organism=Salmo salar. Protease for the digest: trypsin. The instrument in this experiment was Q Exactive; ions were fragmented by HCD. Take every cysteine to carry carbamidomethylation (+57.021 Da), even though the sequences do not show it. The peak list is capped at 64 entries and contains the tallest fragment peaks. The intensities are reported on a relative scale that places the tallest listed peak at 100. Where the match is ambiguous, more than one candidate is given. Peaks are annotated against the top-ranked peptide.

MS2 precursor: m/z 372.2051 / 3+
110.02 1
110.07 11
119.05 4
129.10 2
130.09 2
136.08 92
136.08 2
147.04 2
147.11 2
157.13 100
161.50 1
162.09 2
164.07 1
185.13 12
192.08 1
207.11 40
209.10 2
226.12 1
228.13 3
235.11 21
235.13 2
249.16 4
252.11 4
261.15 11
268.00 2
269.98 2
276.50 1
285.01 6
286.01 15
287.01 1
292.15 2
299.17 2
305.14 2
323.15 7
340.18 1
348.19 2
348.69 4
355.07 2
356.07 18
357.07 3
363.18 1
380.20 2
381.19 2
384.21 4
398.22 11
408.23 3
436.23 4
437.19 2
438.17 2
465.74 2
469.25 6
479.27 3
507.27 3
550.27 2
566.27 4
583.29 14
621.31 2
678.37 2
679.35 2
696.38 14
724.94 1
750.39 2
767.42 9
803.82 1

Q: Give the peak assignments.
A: 110.07 = immonium H, 129.10 = y1-H2O, 130.09 = y1-NH3, 136.08 = immonium Y, 147.11 = y1, 157.13 = a2, 185.13 = b2, 207.11 = internal-YA-CO, 209.10 = internal-AH, 228.13 = internal-LN, 235.11 = internal-YA, 235.13 = y4++, 252.11 = internal-HN, 261.15 = y2, 292.15 = y5++, 299.17 = internal-ALN, 323.15 = internal-NAH, 340.18 = y6-NH3++, 348.19 = b3, 348.69 = y6++, 380.20 = y3-H2O, 381.19 = y3-NH3, 384.21 = y7++, 398.22 = y3, 436.23 = internal-LNAH, 437.19 = internal-NAHN, 465.74 = y8++, 469.25 = y4, 566.27 = y5-NH3, 583.29 = y5, 679.35 = y6-NH3, 696.38 = y6, 750.39 = y7-NH3, 767.42 = y7

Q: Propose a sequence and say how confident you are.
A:
1. AIYALNAHNK - 99%

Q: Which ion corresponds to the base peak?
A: It is a2 at m/z 157.13: the first 2 residues (AI), charge 1+, minus CO.

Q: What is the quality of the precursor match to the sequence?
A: m/z calculated: 372.2050. Resulting error: +0.3 ppm.

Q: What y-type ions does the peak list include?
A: y1, y2, y3, y4, y5, y6, y7 and y8.